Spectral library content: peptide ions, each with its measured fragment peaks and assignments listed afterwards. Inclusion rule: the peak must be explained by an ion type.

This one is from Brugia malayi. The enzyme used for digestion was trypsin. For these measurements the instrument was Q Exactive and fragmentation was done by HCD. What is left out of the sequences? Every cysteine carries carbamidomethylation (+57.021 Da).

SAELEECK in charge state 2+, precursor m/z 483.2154
102.055(2747) "immonium E"
129.102(2406) "y1-H2O+"
130.086(1234) "y1-NH3+"
131.081(10000) "a2+"
133.042(888) "immonium C(cam)"
147.112(615) "y1+"
159.076(5786) "b2+"
173.092(363) "internal AE-CO"
201.086(379) "internal AE"
215.139(762) "internal EL-CO"
243.133(461) "internal EL"
270.107(461) "b3-H2O+"
288.118(1526) "b3+"
307.143(3894) "y2+"
418.174(1410) "y3-H2O+"
436.185(527) "y3+"
547.216(553) "y4-H2O+"
565.227(2245) "y4+"
678.311(2147) "y5+"
807.352(3184) "y6+"
Est. probability: 99%

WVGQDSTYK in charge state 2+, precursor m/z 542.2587
101.071(461) "immonium Q"
129.102(1799) "y1-H2O+"
130.086(1447) "y1-NH3+"
136.076(3982) "immonium Y"
147.113(1887) "y1+"
159.091(7690) "immonium W"
186.087(428) "internal GQ"
258.160(8584) "a2+"
286.154(1763) "b2+"
292.165(349) "y2-H2O+"
301.113(382) "internal GQD"
310.176(1967) "y2+"
411.222(522) "y3+"
498.255(1247) "y4+"
533.745(2352) "p-NH3++"
613.284(873) "y5+"
798.361(10000) "y7+"
897.431(2385) "y8+"
Est. probability: 99%

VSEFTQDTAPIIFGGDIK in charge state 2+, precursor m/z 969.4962
101.071(1812) "immonium Q"
102.055(3613) "immonium E"
120.080(9072) "immonium F"
129.102(2271) "y1-H2O+"
130.086(2024) "y1-NH3+"
147.112(2852) "y1+"
159.112(986) "a2+"
169.096(4951) "b2-H2O+"
183.148(5869) "internal PI-CO"
187.107(1854) "b2+"
189.086(1449) "internal SE-CO"
199.070(3142) "internal SE-H2O"
205.096(1063) "internal FG"
211.143(5190) "internal PI"
217.081(3623) "internal SE"
230.076(1307) "internal GGD"
230.112(1515) "internal TQ"
231.111(3206) "internal FT-H2O"
233.164(1379) "internal IF-CO"
244.092(988) "internal QD"
249.122(2382) "internal FT"
260.195(3889) "y2+"
261.159(1015) "internal IF"
262.117(1028) "internal FGG"
270.143(945) "internal TAP"
298.138(4927) "b3-H2O+"
316.148(1923) "b3+"
324.227(1559) "internal PII"
327.128(1187) "internal TQD-H2O"
345.139(1157) "internal TQD"
364.149(1896) "internal SEF"
377.143(3301) "internal FGGD"
435.221(1050) "a4+"
463.215(845) "b4+"
489.264(4775) "y5+"
546.252(963) "b5-H2O+"
636.332(6050) "y6+"
749.415(2896) "y7+"
807.345(944) "b7+"
959.551(10000) "y9+"
960.985(920) "p-NH3++"
961.416(870) "b9-H2O+"
979.431(1008) "b9+"
1030.589(3015) "y10+"
1131.638(2419) "y11+"
1246.662(3259) "y12+"
1374.722(1638) "y13+"
1475.772(1340) "y14+"
1476.770(1438) "y14+ isotope"
Est. probability: 99%

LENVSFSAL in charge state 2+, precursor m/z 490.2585
120.080(6992) "immonium F"
131.081(813) "internal SA-CO"
132.101(10000) "y1+"
159.075(2708) "internal SA"
186.123(1749) "internal NV-CO"
203.138(2676) "y2+"
207.111(2281) "internal SF-CO"
214.117(516) "internal NV"
215.137(2871) "a2+"
217.096(1421) "internal SF-H2O"
235.106(1598) "internal SF"
243.132(3157) "b2+"
244.091(1532) "internal EN"
290.169(406) "y3+"
357.174(3074) "b3+"
428.246(539) "a4+"
437.238(445) "y4+"
456.242(522) "b4+"
525.262(663) "b5-H2O+"
777.371(502) "b7+"
Est. probability: 99%

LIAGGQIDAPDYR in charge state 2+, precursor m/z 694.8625
101.071(1205) "immonium Q"
115.050(747) "internal GG"
129.065(1277) "internal AG"
136.075(3120) "immonium Y"
157.133(405) "internal IA-CO"
158.092(1057) "y1-NH3+"
175.118(2515) "y1+"
185.091(375) "internal PD-CO"
185.128(461) "internal IA"
186.086(1968) "internal GQ"
199.180(7261) "a2+"
213.086(1355) "internal PD"
227.174(2847) "b2+"
242.149(369) "internal QI"
243.107(1002) "internal GGQ"
284.122(361) "internal DAP"
298.211(512) "b3+"
299.169(428) "internal GQI"
314.144(1036) "internal AGGQ"
321.154(1321) "y2-NH3+"
338.180(10000) "y2+"
533.233(815) "y4-NH3+"
550.259(1595) "y4+"
581.775(659) "y11++"
621.296(4075) "y5+"
736.322(2900) "y6+"
849.406(1761) "y7+"
977.461(529) "y8+"
1034.486(550) "y9+"
1091.509(1580) "y10+"
1162.544(2795) "y11+"
Est. probability: 99%